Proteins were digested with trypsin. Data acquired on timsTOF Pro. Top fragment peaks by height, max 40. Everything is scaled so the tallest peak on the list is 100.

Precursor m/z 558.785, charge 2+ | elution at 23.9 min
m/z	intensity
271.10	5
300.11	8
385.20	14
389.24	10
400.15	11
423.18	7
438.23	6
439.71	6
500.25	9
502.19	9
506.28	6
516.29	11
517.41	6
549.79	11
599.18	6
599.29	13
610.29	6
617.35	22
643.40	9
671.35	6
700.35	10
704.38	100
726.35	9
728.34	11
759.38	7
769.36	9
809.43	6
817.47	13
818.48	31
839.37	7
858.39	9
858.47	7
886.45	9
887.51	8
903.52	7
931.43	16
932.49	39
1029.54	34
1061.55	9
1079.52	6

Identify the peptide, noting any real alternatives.
SPDISVEELK
Match probability: 0.99

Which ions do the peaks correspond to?
y(3) (389.24), y(5) (617.35), y(6) (704.38), y(7) (817.47), y(8) (932.49), y(9) (1029.54), b(7) (728.34), b(8)-H2O (839.37), a(7) (700.35), p-H2O++ (549.79)

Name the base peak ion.
The signal at m/z 704.38 is annotated y(6): the last 6 residues (SVEELK), charge 1+.

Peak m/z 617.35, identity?
Ion: y(5). m/z: 617.35. Corresponds to the last 5 residues (VEELK), charge 1+.

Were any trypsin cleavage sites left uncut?
Missed sites: 0.